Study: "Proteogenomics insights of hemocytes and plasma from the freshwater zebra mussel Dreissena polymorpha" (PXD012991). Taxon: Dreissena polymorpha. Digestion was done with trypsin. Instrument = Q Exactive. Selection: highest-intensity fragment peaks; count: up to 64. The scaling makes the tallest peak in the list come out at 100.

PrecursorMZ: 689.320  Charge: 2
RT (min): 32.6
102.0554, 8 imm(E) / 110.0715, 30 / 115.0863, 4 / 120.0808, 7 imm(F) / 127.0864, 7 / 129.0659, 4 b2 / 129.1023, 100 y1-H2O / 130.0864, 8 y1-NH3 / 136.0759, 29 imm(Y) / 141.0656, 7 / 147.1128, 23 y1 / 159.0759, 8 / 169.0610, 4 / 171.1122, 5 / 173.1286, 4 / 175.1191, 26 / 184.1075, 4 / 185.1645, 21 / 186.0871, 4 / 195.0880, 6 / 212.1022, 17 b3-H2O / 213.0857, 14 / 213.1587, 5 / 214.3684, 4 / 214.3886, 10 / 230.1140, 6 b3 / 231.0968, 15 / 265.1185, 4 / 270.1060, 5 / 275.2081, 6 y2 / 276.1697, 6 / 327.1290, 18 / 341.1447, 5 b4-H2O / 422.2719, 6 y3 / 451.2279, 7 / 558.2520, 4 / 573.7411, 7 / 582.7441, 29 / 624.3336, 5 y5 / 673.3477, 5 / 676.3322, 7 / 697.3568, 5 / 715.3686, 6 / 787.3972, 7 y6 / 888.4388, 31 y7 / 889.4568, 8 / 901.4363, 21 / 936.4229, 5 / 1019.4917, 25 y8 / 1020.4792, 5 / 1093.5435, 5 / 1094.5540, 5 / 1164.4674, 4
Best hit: AGTEMTYSDFKK
Estimated confidence: 0.99
Not ruled out: none close
Modifications: none
Elemental formula: C60H92N14O21S
Calculated monoisotopic mass: 1376.6282 Da
Explained intensity: 46%
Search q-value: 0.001
Protein match: NAD(P)H oxidase (H2O2-forming) (DPMN_117365, A0A9D4KQH8)
Organism: Dreissena polymorpha
Observed mass: 1376.625 Da
Order not fixed by the main ion series: A1-G2, S8-D9